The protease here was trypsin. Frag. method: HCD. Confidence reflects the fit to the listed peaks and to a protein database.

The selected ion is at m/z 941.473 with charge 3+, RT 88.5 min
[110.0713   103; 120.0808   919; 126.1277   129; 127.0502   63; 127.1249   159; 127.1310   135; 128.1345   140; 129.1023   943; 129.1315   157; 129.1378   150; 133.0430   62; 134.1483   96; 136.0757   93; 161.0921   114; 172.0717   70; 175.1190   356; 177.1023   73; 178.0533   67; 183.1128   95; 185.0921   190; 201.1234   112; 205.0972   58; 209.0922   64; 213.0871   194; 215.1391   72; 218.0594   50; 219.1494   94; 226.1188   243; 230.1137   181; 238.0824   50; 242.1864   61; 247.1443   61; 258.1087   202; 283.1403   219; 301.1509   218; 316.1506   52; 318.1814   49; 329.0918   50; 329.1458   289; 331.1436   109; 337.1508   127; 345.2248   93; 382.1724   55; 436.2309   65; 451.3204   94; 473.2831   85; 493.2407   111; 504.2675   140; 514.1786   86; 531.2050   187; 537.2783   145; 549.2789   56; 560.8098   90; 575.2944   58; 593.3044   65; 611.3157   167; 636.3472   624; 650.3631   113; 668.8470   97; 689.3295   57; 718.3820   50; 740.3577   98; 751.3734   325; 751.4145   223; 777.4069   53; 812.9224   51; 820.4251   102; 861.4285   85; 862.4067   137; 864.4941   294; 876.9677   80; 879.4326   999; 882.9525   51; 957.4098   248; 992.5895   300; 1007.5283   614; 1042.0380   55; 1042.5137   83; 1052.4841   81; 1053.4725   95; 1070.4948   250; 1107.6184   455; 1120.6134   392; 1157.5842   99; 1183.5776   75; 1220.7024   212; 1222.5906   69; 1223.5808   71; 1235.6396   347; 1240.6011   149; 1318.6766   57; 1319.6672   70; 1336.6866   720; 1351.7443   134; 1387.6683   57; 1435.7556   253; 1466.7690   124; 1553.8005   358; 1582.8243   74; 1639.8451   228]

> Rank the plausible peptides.
(pyro)-QVGNKTEC(cam)GLLGFVTDLKQDYQAVR
Match probability: 99%

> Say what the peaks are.
y7 (879.4326); imm F (120.0808); y11 (1336.6866); y5 (636.3472); y8 (1007.5283); y9 (1120.6134); y1 (175.1190); y10 (1235.6396); y6 (751.3734); y12 (1435.7556); b10 (1070.4948); b9 (957.4098); y14 (1639.8451); b6 (611.3157); b12 (1240.6011); y8 2+ (504.2675); y7-NH3 (862.4067); internal VT (201.1234); b5-NH3 (493.2407); internal C(cam)GL (331.1436); y14 2+ (820.4251); b7 (740.3577); y11 2+ (668.8470); a2 (183.1128); b10-NH3 (1053.4725); internal FV-CO (219.1494); imm Y (136.0757); y3 (345.2248); y9 2+ (560.8098); y7-H2O (861.4285); y4 (473.2831); b10-H2O (1052.4841); y15 2+ (876.9677); b11 (1183.5776); y13 (1582.8243); internal GF-CO (177.1023); b12-NH3 (1223.5808); y11-NH3 (1319.6672); internal GN (172.0717); b12-H2O (1222.5906); b6-H2O (593.3044); imm C(cam) (133.0430); internal FV (247.1443); internal LK (242.1864); internal GF (205.0972); b13 (1387.6683); y11-H2O (1318.6766); b4 (382.1724); y18 2+ (1042.0380); internal VTD (316.1506); internal C(cam)G (218.0594); y12 2+ (718.3820); internal LGF (318.1814)

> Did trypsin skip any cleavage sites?
The count is 2, after K5 and K18.

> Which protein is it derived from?
Plasma membrane calcium-transporting ATPase 4 (Atp2b4, Q6Q477, Mus musculus), residues 531 to 555.

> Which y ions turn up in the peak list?
y1, y3, y4, y5, y6, y7, y8, y9, y10, y11, y12, y13, y14, y15 and y18.